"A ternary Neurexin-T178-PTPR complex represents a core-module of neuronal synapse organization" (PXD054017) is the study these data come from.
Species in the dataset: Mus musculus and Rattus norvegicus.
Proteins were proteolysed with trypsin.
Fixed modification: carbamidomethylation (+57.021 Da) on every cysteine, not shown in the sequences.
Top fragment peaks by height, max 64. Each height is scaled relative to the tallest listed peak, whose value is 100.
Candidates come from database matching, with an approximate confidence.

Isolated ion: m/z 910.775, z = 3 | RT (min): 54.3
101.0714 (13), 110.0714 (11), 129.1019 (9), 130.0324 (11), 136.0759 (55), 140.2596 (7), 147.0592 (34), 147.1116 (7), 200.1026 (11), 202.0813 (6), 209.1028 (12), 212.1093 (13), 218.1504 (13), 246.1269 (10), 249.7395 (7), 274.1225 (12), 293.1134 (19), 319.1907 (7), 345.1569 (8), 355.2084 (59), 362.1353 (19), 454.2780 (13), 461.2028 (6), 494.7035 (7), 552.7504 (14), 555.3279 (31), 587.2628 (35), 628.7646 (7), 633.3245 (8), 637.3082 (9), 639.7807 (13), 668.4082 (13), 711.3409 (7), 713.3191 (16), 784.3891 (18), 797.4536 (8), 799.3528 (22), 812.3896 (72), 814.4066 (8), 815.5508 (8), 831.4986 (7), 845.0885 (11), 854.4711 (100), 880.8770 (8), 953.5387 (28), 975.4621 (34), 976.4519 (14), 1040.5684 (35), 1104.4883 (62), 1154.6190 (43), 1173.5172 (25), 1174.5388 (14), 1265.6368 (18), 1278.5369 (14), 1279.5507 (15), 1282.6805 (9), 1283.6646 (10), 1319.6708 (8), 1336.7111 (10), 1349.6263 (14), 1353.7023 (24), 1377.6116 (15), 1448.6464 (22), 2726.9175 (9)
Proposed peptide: TPRDENVYECVAQNSVGEITIHAK
Posterior probability: 90%
PTMs: only the fixed ones
Intensity explained: 32%
Bond coverage: 7 of 23
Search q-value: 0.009
Protein: Receptor-type tyrosine-protein phosphatase S (Ptprs, B0V2N1)
Protein positions: 98-121
Observed mass: 2729.303 Da
Stretches of unproven order: T1-R3, D4-N6, C10-H22
Annotated peaks: [(812.39, "b7"), (1104.49, "b9"), (355.21, "b3"), (136.08, "Y immonium"), (975.46, "b8"), (784.39, "a7"), (713.32, "b6"), (552.75, "b9²⁺"), (218.15, "y2"), (101.07, "Q immonium"), (110.07, "H immonium"), (129.10, "y1-H2O"), (147.11, "y1"), (711.34, "int. PRDENV")]